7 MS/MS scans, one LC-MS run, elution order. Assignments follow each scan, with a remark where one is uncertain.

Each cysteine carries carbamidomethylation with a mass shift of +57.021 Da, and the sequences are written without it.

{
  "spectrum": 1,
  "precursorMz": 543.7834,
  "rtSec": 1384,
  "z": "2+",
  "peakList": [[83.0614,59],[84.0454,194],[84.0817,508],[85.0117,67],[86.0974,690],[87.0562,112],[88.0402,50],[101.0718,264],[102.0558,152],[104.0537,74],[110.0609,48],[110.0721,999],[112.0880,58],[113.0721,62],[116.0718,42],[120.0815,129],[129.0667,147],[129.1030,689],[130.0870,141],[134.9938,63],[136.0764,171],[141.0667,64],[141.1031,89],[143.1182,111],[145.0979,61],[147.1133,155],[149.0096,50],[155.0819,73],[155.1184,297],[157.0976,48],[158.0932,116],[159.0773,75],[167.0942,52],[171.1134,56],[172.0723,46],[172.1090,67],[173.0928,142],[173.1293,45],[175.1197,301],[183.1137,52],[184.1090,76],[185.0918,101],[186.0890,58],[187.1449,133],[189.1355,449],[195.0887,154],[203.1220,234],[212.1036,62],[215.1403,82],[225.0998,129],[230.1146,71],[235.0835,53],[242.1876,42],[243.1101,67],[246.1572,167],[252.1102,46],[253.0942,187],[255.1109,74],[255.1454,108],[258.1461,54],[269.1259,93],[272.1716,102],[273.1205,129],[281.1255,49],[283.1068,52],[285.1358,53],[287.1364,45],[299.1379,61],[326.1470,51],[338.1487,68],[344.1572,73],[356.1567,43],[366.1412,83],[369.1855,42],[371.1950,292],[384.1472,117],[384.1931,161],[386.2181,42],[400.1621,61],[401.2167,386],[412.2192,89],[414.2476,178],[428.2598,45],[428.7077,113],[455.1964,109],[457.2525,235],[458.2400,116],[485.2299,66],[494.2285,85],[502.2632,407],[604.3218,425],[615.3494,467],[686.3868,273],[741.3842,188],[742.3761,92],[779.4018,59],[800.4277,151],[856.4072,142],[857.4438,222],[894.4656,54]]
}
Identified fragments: {"y1": 175.1197, "y3": 401.2167, "y4": 502.2632, "y5": 615.3494, "y6": 686.3868, "y7": 800.4277, "y8": 857.4438, "b2": 129.0667, "b3": 230.1146, "b4": 287.1364, "y1-NH3": 158.0932, "y3-NH3": 384.1931, "b3-H2O": 212.1036, "b4-H2O": 269.1259, "a2": 101.0718, "int. GNA": 243.1101, "int. TGN-H2O": 255.1109, "int. TGN": 273.1205, "int. ATGN": 344.1572, "imm(L/I)": 86.0974, "imm(N)": 87.0562, "imm(R-NH3)": 112.0880}
Possible identities: {"GATGNALTPD(+14.02)R": 0.45, "GATGNALTPDR(+14.02)": 0.45}
The doubt is over which residue is modified.
Organism: Kuenenia stuttgartiensis

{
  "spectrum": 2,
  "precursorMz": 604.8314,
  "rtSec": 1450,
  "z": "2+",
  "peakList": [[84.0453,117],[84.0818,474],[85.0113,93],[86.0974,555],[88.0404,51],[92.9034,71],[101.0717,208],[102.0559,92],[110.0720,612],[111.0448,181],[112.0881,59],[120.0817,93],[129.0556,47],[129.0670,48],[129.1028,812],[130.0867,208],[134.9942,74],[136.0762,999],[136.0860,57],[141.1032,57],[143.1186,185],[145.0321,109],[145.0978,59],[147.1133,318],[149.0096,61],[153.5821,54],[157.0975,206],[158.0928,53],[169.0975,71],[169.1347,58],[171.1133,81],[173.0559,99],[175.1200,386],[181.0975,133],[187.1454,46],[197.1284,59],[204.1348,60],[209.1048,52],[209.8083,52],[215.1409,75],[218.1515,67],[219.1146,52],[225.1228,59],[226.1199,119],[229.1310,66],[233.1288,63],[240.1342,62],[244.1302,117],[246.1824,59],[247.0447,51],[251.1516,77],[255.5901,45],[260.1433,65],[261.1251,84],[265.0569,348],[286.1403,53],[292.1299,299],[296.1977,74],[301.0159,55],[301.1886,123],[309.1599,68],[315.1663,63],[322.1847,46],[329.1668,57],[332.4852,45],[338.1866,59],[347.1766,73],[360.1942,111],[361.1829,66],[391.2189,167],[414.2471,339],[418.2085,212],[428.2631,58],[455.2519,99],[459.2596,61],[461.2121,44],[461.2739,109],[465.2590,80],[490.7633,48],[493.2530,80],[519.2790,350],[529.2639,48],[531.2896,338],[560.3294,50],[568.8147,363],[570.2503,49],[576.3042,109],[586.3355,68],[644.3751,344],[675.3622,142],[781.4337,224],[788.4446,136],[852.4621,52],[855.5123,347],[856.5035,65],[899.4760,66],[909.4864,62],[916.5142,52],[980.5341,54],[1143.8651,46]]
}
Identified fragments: {"y1": 147.1133, "y4": 461.2739, "y5": 576.3042, "y6": 675.3622, "y6^2+": 338.1866, "y7": 788.4446, "y8": 916.5142, "b2": 129.0670, "b3": 292.1299, "y1-H2O": 129.1028, "y1-NH3": 130.0867, "y2-H2O": 244.1302, "y3-H2O": 315.1663, "y8-NH3": 899.4760, "y9-H2O^2+": 531.2896, "a2": 101.0717, "imm(Q-NH3)": 84.0453, "imm(K-NH3)": 84.0818, "imm(L/I)": 86.0974, "imm(D)": 88.0404, "imm(Y)": 136.0762}
Possible identities: {"GAYQIVDKADK as its M+1 isotope": 0.90}
Elemental formula: C53H86N14O18
Monoisotopic mass: 1206.6245 Da
Share of listed intensity explained: 38%
Cleavages seen: 7 of 10
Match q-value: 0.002

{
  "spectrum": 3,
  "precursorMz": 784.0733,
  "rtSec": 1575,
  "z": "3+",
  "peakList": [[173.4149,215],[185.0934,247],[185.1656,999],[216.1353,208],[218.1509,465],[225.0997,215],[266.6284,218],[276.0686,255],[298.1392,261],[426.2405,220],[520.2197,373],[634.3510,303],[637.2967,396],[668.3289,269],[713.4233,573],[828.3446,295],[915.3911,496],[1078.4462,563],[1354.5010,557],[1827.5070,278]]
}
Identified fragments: {"y2": 218.1509, "y7": 713.4233, "y12^2+": 634.3510, "b2": 185.0934, "b6": 637.2967, "b5-H2O": 520.2197, "int. PAE": 298.1392}
Possible identities: {"SPESHVTESKPAEKEPVAEVAK as its M+1 isotope": 0.60}

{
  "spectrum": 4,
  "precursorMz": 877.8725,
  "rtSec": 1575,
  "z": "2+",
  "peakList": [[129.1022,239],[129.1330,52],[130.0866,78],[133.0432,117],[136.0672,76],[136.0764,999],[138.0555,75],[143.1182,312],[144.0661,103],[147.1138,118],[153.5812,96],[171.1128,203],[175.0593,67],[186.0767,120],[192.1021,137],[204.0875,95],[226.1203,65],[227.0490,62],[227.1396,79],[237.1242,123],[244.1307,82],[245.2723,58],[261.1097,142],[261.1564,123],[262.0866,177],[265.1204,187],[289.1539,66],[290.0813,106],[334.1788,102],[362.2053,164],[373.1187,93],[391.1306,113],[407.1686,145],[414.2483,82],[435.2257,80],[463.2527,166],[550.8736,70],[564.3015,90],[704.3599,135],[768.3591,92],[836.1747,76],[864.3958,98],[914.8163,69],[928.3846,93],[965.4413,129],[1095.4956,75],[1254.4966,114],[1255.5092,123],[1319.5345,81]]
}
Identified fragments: {"y1": 147.1138, "y2": 261.1564, "y3": 362.2053, "y4": 463.2527, "y5": 564.3015, "y7": 768.3591, "y8": 928.3846, "b2": 171.1128, "b3": 334.1788, "b4": 435.2257, "y1-H2O": 129.1022, "y1-NH3": 130.0866, "y2-NH3": 244.1307, "y7-CH4SO": 704.3599, "y8-CH4SO": 864.3958, "y9-CH4SO": 965.4413, "a2": 143.1182, "int. YT-CO": 237.1242, "int. TC": 262.0866, "int. YT": 265.1204, "int. CE": 290.0813, "int. TCE-H2O": 373.1187, "int. TCE": 391.1306, "imm(C(cam))": 133.0432, "imm(Y)": 136.0764}
Possible identities: {"AVYTCETCGM(+15.99)TTTNK as its M+2 isotope": 0.99}
Elemental formula: C69H113N19O28S3
Monoisotopic mass: 1751.7165 Da
Share of listed intensity explained: 66%
Cleavages seen: 10 of 14
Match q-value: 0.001
Organism: Kuenenia stuttgartiensis

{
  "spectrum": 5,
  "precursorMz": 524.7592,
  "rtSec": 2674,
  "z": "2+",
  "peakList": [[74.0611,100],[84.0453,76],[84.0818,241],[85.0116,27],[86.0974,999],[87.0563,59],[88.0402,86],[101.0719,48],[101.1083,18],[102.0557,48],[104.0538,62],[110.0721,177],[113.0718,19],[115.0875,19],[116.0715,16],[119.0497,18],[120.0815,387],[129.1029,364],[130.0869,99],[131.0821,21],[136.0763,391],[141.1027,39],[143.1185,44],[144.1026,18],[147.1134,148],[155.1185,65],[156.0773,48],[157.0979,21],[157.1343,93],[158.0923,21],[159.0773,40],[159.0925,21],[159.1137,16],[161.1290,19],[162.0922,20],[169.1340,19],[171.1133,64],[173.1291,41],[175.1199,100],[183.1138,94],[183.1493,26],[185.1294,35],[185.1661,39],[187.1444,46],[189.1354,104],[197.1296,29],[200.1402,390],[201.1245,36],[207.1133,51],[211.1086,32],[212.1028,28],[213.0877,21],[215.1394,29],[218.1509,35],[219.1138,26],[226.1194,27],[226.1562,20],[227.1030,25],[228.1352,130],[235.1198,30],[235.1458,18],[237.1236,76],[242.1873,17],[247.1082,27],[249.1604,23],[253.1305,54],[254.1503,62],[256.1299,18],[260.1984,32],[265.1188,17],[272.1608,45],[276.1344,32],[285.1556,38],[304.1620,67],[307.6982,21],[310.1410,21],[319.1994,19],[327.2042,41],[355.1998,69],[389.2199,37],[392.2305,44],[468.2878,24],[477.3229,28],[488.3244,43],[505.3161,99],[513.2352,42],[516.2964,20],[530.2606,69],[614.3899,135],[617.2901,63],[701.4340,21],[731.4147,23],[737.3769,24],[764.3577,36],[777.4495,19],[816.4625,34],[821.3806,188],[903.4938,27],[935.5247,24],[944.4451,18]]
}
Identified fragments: {"y1": 175.1199, "y2": 304.1620, "y4": 530.2606, "y5": 617.2901, "y6": 764.3577, "y7": 821.3806, "b2": 228.1352, "b3": 285.1556, "y1-NH3": 158.0923, "y4-NH3": 513.2352, "b2-NH3": 211.1086, "a1": 87.0563, "a2": 200.1402, "imm(E-H2O)": 84.0453, "imm(L/I)": 86.0974, "imm(E)": 102.0557, "imm(F)": 120.0815}
Possible identities: {"NLGFSPED(+14.02)R": 0.60, "NLGFSPE(+14.02)DR": 0.05}
The doubt is over which residue is modified.

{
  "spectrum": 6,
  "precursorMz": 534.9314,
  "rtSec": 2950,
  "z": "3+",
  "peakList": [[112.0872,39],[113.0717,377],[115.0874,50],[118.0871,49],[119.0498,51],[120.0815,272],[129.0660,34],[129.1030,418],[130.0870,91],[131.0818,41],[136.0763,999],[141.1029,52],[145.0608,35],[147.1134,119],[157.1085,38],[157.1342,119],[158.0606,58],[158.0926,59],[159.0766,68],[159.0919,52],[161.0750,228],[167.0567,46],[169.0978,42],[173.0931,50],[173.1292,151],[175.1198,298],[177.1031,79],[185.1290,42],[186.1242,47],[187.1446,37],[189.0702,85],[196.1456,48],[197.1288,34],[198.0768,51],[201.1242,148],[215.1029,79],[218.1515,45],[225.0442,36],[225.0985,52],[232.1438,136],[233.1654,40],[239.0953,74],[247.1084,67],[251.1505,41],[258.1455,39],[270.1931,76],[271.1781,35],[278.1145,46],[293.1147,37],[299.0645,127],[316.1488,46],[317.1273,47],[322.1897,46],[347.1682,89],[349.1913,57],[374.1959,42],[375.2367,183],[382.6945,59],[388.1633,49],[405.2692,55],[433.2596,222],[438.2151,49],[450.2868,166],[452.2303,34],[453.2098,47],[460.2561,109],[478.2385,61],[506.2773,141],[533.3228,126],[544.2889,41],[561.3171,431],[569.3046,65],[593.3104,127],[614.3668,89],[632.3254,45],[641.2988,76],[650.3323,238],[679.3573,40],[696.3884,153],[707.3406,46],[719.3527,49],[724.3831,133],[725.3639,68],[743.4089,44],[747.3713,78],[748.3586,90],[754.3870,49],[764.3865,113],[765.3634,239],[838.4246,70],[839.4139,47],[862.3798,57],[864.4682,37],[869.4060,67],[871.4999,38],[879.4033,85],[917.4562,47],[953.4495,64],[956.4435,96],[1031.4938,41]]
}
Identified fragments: {"y1": 175.1198, "y3": 375.2367, "y4": 506.2773, "y5": 593.3104, "y6": 650.3323, "y7": 765.3634, "y8": 879.4033, "b2": 270.1931, "b3": 433.2596, "b4": 561.3171, "b5": 724.3831, "b6": 838.4246, "b7": 953.4495, "y1-H2O": 157.1085, "y1-NH3": 158.0926, "y2-NH3": 271.1781, "y6-H2O": 632.3254, "y8-NH3": 862.3798, "b4-NH3": 544.2889, "a4": 533.3228, "a5": 696.3884, "imm(R-NH3)": 112.0872, "imm(Y)": 136.0763}
Possible identities: {"RLYQYNN(+0.98)GSMSLR": 0.98}
Elemental formula: C68H107N21O22S
Monoisotopic mass: 1601.7620 Da
Share of listed intensity explained: 40%
Cleavages seen: 10 of 12

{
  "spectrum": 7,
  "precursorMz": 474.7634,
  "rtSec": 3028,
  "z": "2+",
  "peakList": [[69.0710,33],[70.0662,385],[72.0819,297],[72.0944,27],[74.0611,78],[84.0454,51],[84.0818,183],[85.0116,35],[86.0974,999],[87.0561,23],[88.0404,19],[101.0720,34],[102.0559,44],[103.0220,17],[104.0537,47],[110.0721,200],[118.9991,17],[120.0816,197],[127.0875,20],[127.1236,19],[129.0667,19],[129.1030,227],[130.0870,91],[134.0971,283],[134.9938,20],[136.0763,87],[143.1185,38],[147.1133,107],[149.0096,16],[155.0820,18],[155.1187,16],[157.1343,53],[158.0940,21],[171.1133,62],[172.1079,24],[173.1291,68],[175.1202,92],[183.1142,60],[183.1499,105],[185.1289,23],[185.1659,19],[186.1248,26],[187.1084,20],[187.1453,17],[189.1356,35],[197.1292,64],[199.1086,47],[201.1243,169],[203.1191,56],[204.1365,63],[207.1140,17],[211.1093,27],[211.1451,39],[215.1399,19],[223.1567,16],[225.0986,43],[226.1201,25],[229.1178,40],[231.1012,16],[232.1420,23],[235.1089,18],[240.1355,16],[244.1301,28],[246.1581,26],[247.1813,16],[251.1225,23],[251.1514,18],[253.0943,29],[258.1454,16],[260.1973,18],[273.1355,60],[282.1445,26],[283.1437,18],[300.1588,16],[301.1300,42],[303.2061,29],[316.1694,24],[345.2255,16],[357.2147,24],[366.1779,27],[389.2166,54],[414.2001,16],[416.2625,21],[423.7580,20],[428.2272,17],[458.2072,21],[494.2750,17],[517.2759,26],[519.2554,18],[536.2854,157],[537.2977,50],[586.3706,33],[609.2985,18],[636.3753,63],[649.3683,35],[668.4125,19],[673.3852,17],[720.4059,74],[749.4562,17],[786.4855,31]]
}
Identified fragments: {"y1": 175.1202, "y3": 389.2166, "y4": 536.2854, "y5": 649.3683, "y6": 720.4059, "b2": 229.1178, "b3": 300.1588, "y1-NH3": 158.0940, "y4-NH3": 519.2554, "b2-H2O": 211.1093, "b3-H2O": 282.1445, "a1": 102.0559, "a2": 201.1243, "imm(V)": 72.0819, "imm(E-H2O)": 84.0454, "imm(L/I)": 86.0974, "imm(F)": 120.0816}
Possible identities: {"EVAIFAE(+14.02)R": 0.55}

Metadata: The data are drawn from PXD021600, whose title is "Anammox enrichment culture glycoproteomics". Organisms in this study: Candidatus Kuenenia stuttgartensis and Candidatus Brocadia sapporoensis. The study characterises the surface-layer protein glycosylation of anammox bacteria, mainly Ca. Kuenenia stuttgartiensis, using a new untargeted glycoproteomics approach that bins glycan masses from high-resolution shotgun proteomics data. Enrichment culture biomass and a gel-isolated putative surface-layer protein of Ca. Brocadia sapporoensis were analysed. Sample details: material: enrichment culture biomass. Proteins were proteolysed with trypsin. Fragment spectra were generated by HCD and measured on Q Exactive.